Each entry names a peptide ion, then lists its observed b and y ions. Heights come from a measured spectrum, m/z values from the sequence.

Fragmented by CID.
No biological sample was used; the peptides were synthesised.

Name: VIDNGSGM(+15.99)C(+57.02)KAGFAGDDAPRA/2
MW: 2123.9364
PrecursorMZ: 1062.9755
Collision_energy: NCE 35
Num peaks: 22
343.209 83 y3+
414.246 708 y4+
529.273 416 y5+
701.321 166 y7+
772.358 250 y8+
813.854 42 y16++
842.364 166 y17++
899.386 999 y18++
919.427 83 y9+
956.899 208 y19++
976.448 416 y10+
1013.441 125 y20++
1018.452 42 b20++
1047.485 208 y11+
1149.503 83 b11+
1175.580 42 y12+
1335.611 83 y13+
1353.593 83 b13+
1424.630 83 b14+
1596.678 208 b16+
1711.705 375 b17+
1782.742 42 b18+

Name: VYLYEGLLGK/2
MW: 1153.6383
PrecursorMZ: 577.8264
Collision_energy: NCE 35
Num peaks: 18
204.134 50 y2+
263.139 410 b2+
317.218 50 y3+
376.223 160 b3+
430.302 20 y4+
446.761 70 y8++
487.324 130 y5+
528.292 30 y9++
539.286 50 b4+
616.366 170 y6+
668.329 60 b5+
725.350 10 b6+
779.430 539 y7+
838.435 40 b7+
892.514 999 y8+
951.519 90 b8+
1008.540 20 b9+
1055.577 60 y9+

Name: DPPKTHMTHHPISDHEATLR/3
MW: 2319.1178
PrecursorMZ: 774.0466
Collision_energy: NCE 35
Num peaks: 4
569.796 333 y10++
740.362 333 b13++
1006.000 333 y17++
1138.585 999 y10+

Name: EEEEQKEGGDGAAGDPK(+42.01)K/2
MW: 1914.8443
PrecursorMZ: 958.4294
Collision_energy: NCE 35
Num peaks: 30
317.218 10 y2+
388.135 10 b3+
414.271 999 y3+
479.235 10 y10++
517.178 10 b4+
529.298 50 y4+
586.320 70 y5+
645.236 40 b5+
657.357 90 y6+
665.773 20 b13++
700.344 50 y14++
728.394 40 y7+
773.331 40 b6+
785.415 579 y8+
829.387 180 y16++
885.377 220 b17++
893.908 160 y17++
900.442 140 y9+
902.374 60 b7+
1014.485 410 y11+
1016.417 20 b9+
1131.444 370 b10+
1143.528 250 y12+
1259.502 50 b12+
1271.623 110 y13+
1330.539 30 b13+
1399.681 20 y14+
1502.588 739 b15+
1599.641 10 b16+
1769.746 10 b17+

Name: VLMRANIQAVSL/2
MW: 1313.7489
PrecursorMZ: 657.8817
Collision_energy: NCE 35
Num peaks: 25
219.134 200 y2+
318.202 60 y3+
343.194 10 b6++
389.239 60 y4+
399.736 40 b7++
463.766 100 b8++
486.285 50 y9++
499.284 999 b9++
500.301 420 b4+
517.298 170 y5+
548.818 849 b10++
551.805 30 y10++
571.338 40 b5+
592.334 589 b11++
608.348 40 y11++
630.382 240 y6+
685.381 50 b6+
744.425 10 y7+
798.465 270 b7+
815.462 20 y8+
926.524 200 b8+
971.563 20 y9+
997.561 280 b9+
1096.630 450 b10+
1102.604 20 y10+

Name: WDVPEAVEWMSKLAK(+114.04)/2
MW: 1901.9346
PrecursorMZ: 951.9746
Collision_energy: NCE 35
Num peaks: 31
302.114 110 b2+
332.193 190 y2+
401.182 90 b3+
445.277 150 y3+
553.787 40 y8++
573.372 150 y4+
603.321 30 y9++
627.277 40 b5+
638.840 20 y10++
660.404 280 y5+
698.314 110 b6+
751.887 999 y12++
786.382 30 b13++
791.444 290 y6+
797.383 230 b7+
801.421 709 y13++
821.900 30 b14++
858.935 50 y14++
926.425 190 b8+
977.524 400 y7+
1106.566 549 y8+
1112.505 110 b9+
1205.635 170 y9+
1243.545 190 b10+
1276.672 160 y10+
1330.577 70 b11+
1405.714 60 y11+
1458.672 170 b12+
1502.767 390 y12+
1571.756 220 b13+
1642.793 559 b14+

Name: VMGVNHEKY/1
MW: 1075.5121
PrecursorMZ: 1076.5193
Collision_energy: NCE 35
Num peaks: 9
439.219 10 y3+
576.278 100 y4+
638.308 240 b6+
690.321 110 y5+
767.350 999 b7+
789.389 20 y6+
846.410 210 y7+
895.445 889 b8+
977.451 40 y8+

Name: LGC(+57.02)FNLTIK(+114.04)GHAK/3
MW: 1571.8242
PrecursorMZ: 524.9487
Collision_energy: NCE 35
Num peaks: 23
171.113 40 b2+
218.150 20 y2+
327.688 30 y5++
331.143 70 b3+
355.209 20 y3+
384.230 50 y6++
412.230 90 y4+
434.754 70 y7++
478.212 20 b4+
491.296 50 y8++
548.317 80 y9++
581.308 10 b9++
592.255 30 b5+
621.851 280 y10++
654.368 70 y5+
678.348 70 b11++
701.867 779 y11++
705.339 40 b6+
713.867 60 b12++
730.377 999 y12++
767.452 50 y6+
806.387 20 b7+
868.500 30 y7+

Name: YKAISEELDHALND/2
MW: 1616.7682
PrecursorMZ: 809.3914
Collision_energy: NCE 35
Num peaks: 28
248.088 100 y2+
292.166 260 b2+
361.172 60 y3+
363.203 140 b3+
432.209 50 y4+
476.287 270 b4+
528.236 100 y9++
563.319 90 b5+
569.268 320 y5+
593.791 180 b10++
629.309 360 b11++
684.295 320 y6+
685.851 460 b12++
692.361 330 b6+
727.860 230 y13++
742.873 999 b13++
797.379 60 y7+
821.404 50 b7+
926.421 110 y8+
934.488 310 b8+
1049.515 300 b9+
1055.464 190 y9+
1142.496 809 y10+
1186.574 210 b10+
1255.580 250 y11+
1257.611 270 b11+
1326.617 380 y12+
1370.695 250 b12+

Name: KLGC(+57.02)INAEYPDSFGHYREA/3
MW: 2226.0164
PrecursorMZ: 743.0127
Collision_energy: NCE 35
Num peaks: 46
242.186 20 b2+
286.665 20 b5++
299.208 10 b3+
338.164 100 y5++
366.675 60 y6++
375.199 100 y3+
379.205 20 b7++
440.209 100 y7++
443.726 20 b8++
459.238 40 b4+
483.725 230 y8++
525.258 20 b9++
538.262 440 y4+
541.239 90 y9++
572.323 80 b5+
573.784 40 b10++
589.765 999 y10++
631.298 40 b11++
671.297 579 y11++
674.814 40 b12++
675.321 210 y5+
686.365 80 b6+
732.342 420 y6+
735.818 70 y12++
757.403 70 b7+
771.336 50 y13++
776.859 20 b14++
828.358 160 y14++
845.388 140 b15++
879.411 170 y7+
884.900 50 y15++
886.445 480 b8+
926.920 70 b16++
964.915 40 y16++
966.443 190 y8+
993.426 480 y17++
1004.970 20 b17++
1049.508 589 b9+
1069.492 10 b18++
1081.470 120 y9+
1178.522 400 y10+
1261.588 120 b11+
1341.586 70 y11+
1348.620 20 b12+
1495.689 10 b13+
1552.710 20 b14+

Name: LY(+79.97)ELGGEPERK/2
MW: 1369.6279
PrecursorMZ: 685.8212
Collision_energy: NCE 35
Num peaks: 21
303.214 120 y2+
357.121 290 b2+
358.190 20 y6++
432.257 10 y3+
443.243 20 y8++
486.164 639 b3+
507.764 70 y9++
529.309 999 y4+
599.248 220 b4+
612.768 60 b10++
629.279 140 y10++
656.269 80 b5+
658.352 100 y5+
713.291 50 b6+
715.373 270 y6+
772.395 709 y7+
842.333 310 b7+
885.479 350 y8+
1014.521 270 y9+
1068.429 120 b9+
1224.530 120 b10+

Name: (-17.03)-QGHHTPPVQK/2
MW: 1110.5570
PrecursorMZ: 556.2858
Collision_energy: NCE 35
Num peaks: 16
275.171 80 y2+
306.120 140 b3+
403.730 90 y7++
419.204 40 b8++
443.179 340 b4+
471.293 60 y4+
472.259 120 y8++
483.233 290 b9++
500.770 60 y9++
544.226 899 b5+
568.345 999 y5+
669.393 440 y6+
738.332 10 b7+
806.452 160 y7+
837.400 160 b8+
965.459 250 b9+

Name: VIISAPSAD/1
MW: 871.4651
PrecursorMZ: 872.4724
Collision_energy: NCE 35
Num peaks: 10
292.114 20 y3+
326.244 10 b3+
389.167 999 y4+
460.204 120 y5+
484.313 180 b5+
547.236 160 y6+
581.366 40 b6+
660.320 140 y7+
668.398 30 b7+
739.435 240 b8+